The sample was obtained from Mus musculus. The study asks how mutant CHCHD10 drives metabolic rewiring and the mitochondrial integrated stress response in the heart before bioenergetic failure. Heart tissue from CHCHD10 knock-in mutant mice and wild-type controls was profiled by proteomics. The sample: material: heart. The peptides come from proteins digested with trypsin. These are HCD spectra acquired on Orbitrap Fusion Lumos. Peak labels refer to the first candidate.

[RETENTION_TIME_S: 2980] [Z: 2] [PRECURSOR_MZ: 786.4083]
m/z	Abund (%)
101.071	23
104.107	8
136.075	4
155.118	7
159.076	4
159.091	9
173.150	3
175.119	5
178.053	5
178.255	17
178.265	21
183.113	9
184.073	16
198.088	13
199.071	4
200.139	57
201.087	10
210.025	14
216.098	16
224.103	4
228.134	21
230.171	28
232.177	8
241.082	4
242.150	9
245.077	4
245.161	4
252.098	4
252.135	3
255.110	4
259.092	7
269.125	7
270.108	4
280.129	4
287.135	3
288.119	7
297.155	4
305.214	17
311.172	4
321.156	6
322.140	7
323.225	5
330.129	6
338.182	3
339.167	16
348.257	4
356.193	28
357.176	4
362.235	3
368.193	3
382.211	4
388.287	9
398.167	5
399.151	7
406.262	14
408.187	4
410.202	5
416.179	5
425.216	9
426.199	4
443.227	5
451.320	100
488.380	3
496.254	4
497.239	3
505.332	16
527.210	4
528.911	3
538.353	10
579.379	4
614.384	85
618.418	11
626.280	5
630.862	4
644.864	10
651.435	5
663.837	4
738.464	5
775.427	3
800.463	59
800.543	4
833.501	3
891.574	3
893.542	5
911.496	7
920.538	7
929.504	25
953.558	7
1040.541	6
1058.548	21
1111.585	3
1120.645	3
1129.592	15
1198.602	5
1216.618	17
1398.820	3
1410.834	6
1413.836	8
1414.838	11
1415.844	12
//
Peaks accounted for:
ion	m/z
y1 +K(+304.21)	451.320
y2 +Y	614.384
y3 +W	800.463
y4 +E	929.504
y5 +E	1058.548
y6 +A	1129.592
y7 +S	1216.618
b2 +NL	228.134
b3 +Q	356.193
b4 +S	443.227
y4-H2O	911.496
y5-H2O	1040.541
y6-H2O	1111.585
y7-H2O	1198.602
y8-H2O++	663.837
b3-H2O	338.182
b3-NH3	339.167
b4-H2O	425.216
b4-NH3	426.199
b5-H2O	496.254
b5-NH3	497.239
b6-NH3	626.280
a2	200.139
SA internal	159.076
QS-H2O internal	198.088
AE internal	201.087
QS internal	216.098
EE-H2O internal	241.082
LQ internal	242.150
EE internal	259.092
QSA-H2O internal	269.125
SAE-H2O internal	270.108
QSA internal	287.135
SAE internal	288.119
AEE internal	330.129
QSAE internal	416.179
immonium Q	101.071
immonium Y	136.075
immonium W	159.091
intact tag	305.214
Rank 1: NLQSAEEWYK(+304.21), 99%
Modifications: a TMTpro tag on K10
Elemental formula: C65[13C]7H107N15[15N]2O22
Mass error: +4.3 ppm
Backbone bonds with an ion: 8 of 9
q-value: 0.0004
Protein's organism: Mus musculus
Stretches of unproven order: N1-L2